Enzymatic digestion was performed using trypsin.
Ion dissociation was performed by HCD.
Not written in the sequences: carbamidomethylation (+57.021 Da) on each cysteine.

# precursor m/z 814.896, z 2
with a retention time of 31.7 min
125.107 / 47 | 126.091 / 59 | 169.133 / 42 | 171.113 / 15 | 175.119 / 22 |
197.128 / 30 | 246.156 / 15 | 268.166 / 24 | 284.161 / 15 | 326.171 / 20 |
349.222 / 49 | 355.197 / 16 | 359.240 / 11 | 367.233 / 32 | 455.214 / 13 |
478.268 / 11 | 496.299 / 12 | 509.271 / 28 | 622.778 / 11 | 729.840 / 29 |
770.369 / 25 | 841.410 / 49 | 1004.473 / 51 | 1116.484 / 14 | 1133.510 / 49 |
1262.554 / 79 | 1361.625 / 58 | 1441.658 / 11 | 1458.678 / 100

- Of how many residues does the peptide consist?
  Residue count: 13.

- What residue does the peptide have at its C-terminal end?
  The residue is arginine (R).

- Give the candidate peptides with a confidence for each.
  [+42.0106]-KPVEEYANCHLAR
Match probability: 0.99

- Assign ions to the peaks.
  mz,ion
169.13,internal-PV-CO
171.11,b1+
175.12,y1+
197.13,internal-PV
246.16,y2+
268.17,b2+
326.17,internal-PVE
349.22,b3-H2O+
359.24,y3+
367.23,b3+
455.21,internal-PVEE
478.27,b4-H2O+
496.30,y4+
622.78,y10-H2O++
729.84,y12++
770.37,y6+
841.41,y7+
1004.47,y8+
1262.55,y10+
1361.63,y11+
1441.66,y12-NH3+
1458.68,y12+

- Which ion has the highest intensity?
  Identity of m/z 1458.678: y12+ - the last 12 residues (PVEEYANCHLAR), charge 1+.

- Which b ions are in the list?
  b1, b2 and b3.